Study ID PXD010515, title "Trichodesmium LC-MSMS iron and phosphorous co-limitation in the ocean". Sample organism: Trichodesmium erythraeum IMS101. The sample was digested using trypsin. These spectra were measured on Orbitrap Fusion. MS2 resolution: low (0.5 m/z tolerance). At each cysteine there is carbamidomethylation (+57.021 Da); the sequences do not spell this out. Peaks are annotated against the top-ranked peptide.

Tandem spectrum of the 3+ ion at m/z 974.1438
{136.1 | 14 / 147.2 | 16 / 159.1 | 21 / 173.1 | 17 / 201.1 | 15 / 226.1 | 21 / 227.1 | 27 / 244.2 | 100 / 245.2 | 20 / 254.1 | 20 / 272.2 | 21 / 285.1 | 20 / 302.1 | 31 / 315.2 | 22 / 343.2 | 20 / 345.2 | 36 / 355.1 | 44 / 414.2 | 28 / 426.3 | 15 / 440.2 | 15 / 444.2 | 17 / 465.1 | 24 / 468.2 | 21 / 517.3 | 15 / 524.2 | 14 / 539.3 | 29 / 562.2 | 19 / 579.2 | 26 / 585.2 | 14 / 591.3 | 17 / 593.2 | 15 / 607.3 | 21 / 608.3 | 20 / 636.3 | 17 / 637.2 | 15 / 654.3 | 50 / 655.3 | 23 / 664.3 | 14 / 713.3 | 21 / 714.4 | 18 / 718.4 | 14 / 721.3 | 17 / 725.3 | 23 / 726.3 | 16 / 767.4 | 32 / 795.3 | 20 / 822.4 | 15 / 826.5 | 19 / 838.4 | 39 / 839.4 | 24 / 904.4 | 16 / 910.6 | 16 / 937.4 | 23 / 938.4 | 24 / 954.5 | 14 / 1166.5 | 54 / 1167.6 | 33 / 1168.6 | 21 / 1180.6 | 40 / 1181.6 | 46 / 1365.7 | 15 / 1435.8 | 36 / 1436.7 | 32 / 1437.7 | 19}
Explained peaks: y1+ (147.2) | y2+ (244.2) | y3+ (343.2) | y4+ (414.2) | y7+ (713.3) | y8+ (826.5) | y9+ (954.5) | y11+ (1180.6) | y13+ (1365.7) | b2+ (302.1) | b3+ (465.1) | b5+ (607.3) | b6+ (664.3) | b7+ (795.3) | y2-H2O+ (226.1) | y2-NH3+ (227.1) | b17-H2O++ (910.6) | a5+ (579.2) | Imm-Y (136.1) | Imm-W (159.1)
Potential peptides:
1. WDYAAGMFNEAVTVNAPEQLADIAVPK	0.99
PTMs: none
Mass error: -0.6 ppm
Cleavages seen: 14 of 26
Source protein: NAD(P)H-quinone oxidoreductase subunit H (ndhH, Q10VG2)
Observed mass: 2919.410 Da
Stretches of unproven order: W1-D2, F8-V14, N15-A16, P17-E18, A21-I23